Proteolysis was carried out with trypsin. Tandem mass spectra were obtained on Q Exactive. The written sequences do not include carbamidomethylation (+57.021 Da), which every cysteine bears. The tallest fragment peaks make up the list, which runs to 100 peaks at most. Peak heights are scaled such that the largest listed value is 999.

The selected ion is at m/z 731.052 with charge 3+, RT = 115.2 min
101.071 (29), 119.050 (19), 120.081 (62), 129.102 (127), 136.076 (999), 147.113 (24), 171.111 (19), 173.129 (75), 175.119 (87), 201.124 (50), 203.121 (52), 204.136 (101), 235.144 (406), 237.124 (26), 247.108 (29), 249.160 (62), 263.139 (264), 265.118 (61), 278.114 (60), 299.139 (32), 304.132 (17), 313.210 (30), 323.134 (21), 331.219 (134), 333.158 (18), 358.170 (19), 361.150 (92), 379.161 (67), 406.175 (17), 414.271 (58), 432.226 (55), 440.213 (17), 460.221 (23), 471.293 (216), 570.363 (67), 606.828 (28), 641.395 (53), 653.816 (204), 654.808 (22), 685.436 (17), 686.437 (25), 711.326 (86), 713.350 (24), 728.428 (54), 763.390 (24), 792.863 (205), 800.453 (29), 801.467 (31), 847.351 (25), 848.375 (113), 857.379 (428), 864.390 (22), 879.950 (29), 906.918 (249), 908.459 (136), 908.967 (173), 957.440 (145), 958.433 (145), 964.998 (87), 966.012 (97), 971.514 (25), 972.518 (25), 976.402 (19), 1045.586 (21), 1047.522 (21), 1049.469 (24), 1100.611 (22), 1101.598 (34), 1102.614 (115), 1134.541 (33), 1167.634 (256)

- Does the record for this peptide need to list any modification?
  No, none.

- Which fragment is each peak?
  Imm-F 120.081, y1-H2O 129.102, Imm-Y 136.076, y1 147.113, int IG 171.111, y2 204.136, a2 235.144, b2 263.139, int NDK 358.170, y4 414.271, int PVNE 440.213, y5 471.293, y6 570.363, y7 641.395, y8 728.428, y17²⁺ 879.950, y18²⁺ 908.459, y18²⁺+i 908.967, y19²⁺ 964.998, y10 971.514, y10+i 972.518, y12 1167.634

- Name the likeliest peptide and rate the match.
  VYIGSFNDKPVNESAVGPIGK
Probability: 99%

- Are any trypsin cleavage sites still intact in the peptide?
  None present.

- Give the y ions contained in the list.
  y1, y2, y4, y5, y6, y7, y8, y10, y12, y17, y18 and y19.